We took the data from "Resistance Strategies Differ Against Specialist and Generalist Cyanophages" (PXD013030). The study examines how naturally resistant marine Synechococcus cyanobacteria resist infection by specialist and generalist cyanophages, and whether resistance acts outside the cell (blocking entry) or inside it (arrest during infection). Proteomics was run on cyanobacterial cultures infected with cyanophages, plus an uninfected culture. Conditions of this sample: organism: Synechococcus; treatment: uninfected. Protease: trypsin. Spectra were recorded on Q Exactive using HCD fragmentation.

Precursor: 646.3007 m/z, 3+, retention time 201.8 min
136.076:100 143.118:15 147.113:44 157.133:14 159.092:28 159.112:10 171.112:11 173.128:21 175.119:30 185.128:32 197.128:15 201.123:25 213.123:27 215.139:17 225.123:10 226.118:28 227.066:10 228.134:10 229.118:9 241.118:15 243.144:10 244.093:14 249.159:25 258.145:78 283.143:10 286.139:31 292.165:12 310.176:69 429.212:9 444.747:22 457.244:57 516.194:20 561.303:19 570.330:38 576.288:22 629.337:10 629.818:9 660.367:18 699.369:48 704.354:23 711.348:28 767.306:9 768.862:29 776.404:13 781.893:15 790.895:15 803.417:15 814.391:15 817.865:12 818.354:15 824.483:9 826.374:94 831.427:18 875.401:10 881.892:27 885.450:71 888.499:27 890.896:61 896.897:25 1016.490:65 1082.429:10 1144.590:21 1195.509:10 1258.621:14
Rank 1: [Carbamidomethyl]-VEDDYNKMWEIFYK
Match confidence: 80%
What each peak is:
147.113  y1
310.176  y2
457.244  y3
570.330  y4
699.369  y5
885.450  y6
1016.490  y7
1144.590  y8
1258.621  y9
629.818  y9²⁺
711.348  y10²⁺
768.862  y11²⁺
826.374  y12²⁺
890.896  y13²⁺
286.139  b2
516.194  b4
292.165  y2-H2O
817.865  y12-NH3²⁺
881.892  y13-H2O²⁺
258.145  a2
243.144  internal-NK
429.212  internal-WEI
136.076  immonium Y
159.092  immonium W